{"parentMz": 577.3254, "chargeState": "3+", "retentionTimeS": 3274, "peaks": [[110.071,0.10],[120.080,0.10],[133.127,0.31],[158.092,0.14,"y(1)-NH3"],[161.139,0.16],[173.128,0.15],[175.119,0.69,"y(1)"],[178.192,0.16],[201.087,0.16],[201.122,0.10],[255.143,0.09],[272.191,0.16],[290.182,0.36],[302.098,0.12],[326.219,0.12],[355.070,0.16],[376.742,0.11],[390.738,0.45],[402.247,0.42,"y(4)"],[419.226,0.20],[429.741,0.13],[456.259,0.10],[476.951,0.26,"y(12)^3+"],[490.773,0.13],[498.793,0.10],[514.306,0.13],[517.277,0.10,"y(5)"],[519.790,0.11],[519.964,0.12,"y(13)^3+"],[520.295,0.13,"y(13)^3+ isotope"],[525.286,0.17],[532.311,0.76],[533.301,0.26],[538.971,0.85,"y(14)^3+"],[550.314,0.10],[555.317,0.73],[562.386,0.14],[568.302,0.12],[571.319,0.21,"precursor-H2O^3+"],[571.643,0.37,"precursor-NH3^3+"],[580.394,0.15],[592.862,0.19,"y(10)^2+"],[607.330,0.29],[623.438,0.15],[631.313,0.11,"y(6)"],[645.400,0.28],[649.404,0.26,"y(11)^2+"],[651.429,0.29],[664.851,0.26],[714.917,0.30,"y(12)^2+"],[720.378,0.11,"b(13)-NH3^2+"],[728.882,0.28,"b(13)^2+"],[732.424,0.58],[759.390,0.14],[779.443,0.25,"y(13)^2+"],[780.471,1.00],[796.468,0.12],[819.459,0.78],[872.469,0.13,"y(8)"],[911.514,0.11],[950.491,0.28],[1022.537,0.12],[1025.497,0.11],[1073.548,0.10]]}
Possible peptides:
- (+28.03)-SGEMIK(+28.03)K(+28.03)IQNDAGVR: fairly high
Elemental formula: C74H132N22O23S; Theoretical neutral mass: 1728.9556 Da; Share of listed intensity explained: 31%; Backbone bonds with an ion: 11 of 14; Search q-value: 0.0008; Organism: Mus musculus; Stretches of unproven order: I8-Q9, A12-G13

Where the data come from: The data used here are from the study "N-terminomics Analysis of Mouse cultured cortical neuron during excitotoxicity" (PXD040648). Taxon: Mus musculus. Experimental condition: strain: C57BL/6; material: primary cortical neurons (embryonic, 7 days in vitro); medium: neurobasal medium with B27; extract: N-terminal peptide enrichment (TAILS); fraction: fraction 1. Protein cleavage by trypsin. Fragmentation was carried out by HCD, with LTQ Orbitrap as the instrument.